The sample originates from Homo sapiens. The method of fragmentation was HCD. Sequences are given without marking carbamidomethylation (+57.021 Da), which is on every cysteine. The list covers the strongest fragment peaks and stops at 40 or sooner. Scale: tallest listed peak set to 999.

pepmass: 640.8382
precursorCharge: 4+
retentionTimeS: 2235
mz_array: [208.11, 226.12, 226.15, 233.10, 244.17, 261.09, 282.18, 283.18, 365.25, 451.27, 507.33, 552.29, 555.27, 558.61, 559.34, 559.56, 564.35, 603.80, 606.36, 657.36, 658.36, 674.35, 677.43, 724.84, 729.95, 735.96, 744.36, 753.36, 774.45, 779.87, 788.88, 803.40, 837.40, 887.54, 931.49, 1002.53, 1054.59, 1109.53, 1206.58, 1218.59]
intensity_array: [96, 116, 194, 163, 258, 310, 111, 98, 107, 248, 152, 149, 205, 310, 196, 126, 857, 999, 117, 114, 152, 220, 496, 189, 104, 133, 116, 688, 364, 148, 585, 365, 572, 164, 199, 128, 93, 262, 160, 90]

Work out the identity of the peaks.
y6+ = 674.35 | y7+ +E = 803.40 | y8+ +K = 931.49 | y9+ +A = 1002.53 | y10++ +T = 552.29 | y14++ = 753.36 | y15++ +A = 788.88 | y16++ +P = 837.40 | y16+++ = 558.61 | b6+ = 606.36 | b8+ +PA = 774.45 | b9+ +L = 887.54 | y14-H2O++ = 744.36 | y15-H2O++ = 779.87 | internal PAG = 226.12 | internal PK = 226.15 | internal PAL = 282.18 | internal GPK = 283.18 | internal PKPAL = 507.33

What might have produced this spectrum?
1. [Gln->pyro-Glu]-QVLGPKPALPAGTEDTAKEDAANRK, 99%

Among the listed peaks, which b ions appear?
b6, b8 and b9.

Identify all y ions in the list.
y6, y7, y8, y9, y10, y14, y15 and y16.